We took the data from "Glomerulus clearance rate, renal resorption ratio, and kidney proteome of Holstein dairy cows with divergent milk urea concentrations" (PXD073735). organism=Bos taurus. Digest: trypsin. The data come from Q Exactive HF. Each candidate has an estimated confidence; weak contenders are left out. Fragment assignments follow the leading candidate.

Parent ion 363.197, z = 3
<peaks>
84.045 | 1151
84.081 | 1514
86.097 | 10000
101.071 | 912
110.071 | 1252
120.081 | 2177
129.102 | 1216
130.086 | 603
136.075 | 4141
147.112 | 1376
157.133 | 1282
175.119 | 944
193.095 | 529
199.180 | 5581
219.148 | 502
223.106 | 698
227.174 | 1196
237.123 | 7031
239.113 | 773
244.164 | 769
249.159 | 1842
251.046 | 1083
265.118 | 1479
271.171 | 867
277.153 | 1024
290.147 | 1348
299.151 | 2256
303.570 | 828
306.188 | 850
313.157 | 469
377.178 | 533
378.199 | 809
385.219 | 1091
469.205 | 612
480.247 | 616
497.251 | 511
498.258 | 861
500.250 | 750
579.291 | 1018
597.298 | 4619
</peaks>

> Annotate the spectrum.
84.081 Imm-K-17, 86.097 Imm-L/I, 110.071 Imm-H, 129.102 y1-18, 130.086 y1-17, 136.075 Imm-Y, 147.112 y1, 199.180 LL-28 internal, 227.174 LL internal, 237.123 a2, 239.113 TH internal, 249.159 YL-28 internal, 265.118 b2, 277.153 YL internal, 290.147 y5-18^2+, 299.151 y5^2+, 378.199 b3, 385.219 y3, 500.250 y4, 579.291 y5-18, 597.298 y5

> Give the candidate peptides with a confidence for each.
TYLLPDTHK - 0.99